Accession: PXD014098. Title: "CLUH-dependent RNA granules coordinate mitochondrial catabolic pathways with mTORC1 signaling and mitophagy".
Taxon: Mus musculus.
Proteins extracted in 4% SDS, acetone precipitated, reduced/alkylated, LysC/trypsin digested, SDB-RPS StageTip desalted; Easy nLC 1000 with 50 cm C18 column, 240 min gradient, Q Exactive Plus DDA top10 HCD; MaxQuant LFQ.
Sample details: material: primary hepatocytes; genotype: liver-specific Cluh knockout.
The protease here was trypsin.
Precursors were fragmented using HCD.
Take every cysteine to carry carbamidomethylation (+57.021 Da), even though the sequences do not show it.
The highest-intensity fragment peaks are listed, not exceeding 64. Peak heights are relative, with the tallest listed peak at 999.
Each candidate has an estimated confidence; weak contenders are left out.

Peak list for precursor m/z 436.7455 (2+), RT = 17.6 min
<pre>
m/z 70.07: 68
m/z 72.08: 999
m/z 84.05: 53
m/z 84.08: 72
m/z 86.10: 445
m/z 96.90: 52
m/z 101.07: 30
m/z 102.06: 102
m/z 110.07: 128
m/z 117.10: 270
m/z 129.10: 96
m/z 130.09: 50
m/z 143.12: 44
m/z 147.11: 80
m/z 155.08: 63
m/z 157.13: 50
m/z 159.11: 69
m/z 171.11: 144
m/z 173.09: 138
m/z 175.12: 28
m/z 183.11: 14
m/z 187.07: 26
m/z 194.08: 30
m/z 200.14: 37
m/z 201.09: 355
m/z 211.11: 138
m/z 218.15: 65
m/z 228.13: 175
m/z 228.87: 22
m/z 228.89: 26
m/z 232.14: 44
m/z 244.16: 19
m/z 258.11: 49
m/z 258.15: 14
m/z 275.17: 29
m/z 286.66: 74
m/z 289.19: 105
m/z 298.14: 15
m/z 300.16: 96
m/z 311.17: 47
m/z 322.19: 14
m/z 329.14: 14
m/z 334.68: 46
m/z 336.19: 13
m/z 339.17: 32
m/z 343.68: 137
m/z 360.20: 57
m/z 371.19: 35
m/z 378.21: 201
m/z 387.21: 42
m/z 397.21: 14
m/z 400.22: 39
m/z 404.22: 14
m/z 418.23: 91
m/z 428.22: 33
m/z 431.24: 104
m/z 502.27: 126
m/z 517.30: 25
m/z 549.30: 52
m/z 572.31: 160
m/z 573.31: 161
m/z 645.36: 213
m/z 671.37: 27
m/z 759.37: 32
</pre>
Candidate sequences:
* VQGAVEAAK	99%
Modifications: none; Precursor error: +0.1 ppm; Intensity explained: 46%; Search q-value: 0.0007; Organism: Mus musculus; Order not shown by the fragments: G3-A4
Explained peaks: V immonium 72.08; y7 645.36; y8-H2O++ 378.21; b2 228.13; b2-NH3 211.11; y3 289.19; E immonium 102.06; internal-AVE 300.16; y1-H2O 129.10; y4 418.23; y1 147.11; K-NH3 immonium 84.08; y2 218.15; E-H2O immonium 84.05; y1-NH3 130.09; y8++ 387.21; y4-H2O 400.22; a2 200.14; internal-AVEA 371.19; b4-NH3 339.17; Q immonium 101.07; y5 517.30